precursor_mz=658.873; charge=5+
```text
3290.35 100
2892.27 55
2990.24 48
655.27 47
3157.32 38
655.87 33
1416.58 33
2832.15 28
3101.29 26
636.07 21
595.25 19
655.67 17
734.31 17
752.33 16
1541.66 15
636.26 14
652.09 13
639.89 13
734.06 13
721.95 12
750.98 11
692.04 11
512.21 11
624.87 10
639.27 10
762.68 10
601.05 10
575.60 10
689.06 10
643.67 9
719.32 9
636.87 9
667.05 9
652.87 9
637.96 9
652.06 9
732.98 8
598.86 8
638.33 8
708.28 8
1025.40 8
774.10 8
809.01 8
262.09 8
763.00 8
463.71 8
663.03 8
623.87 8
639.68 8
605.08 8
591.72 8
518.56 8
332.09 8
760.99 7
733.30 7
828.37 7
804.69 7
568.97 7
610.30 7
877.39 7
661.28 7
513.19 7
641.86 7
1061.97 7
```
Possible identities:
  DGQGTAGGHGS[Phospho]GGGQRPGGGHGSGGGQGPGDGHGSGGGK - 35%
  DGQGTAGGHGSGGGQRPGGGHGS[Phospho]GGGQGPGDGHGSGGGK - 20%
  DGQGTAGGHGSGGGQRPGGGHGSGGGQGPGDGHGS[Phospho]GGGK - 5%
Same sequence; the site is what is uncertain.
Neutral mass: 3289.329 Da
Annotation for the leading candidate:
b6-18	512.21
b6-17	513.19
parent-98^5	639.27
parent-18^5	655.27
y28^3	762.68
y10	828.37
b24-17^2	1025.40
y34^2	1416.58
y34	2832.15
y36-98	2892.27
y36	2990.24
y37-17	3101.29
y38-18	3157.32
parent	3290.35

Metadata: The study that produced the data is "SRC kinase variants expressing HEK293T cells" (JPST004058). The biological material was derived from Homo sapiens. Sample details: strain: HEK293T; material: cell lysate; extract: TiO2 phosphopeptide enrichment. The protein sample was treated with trypsin for digestion.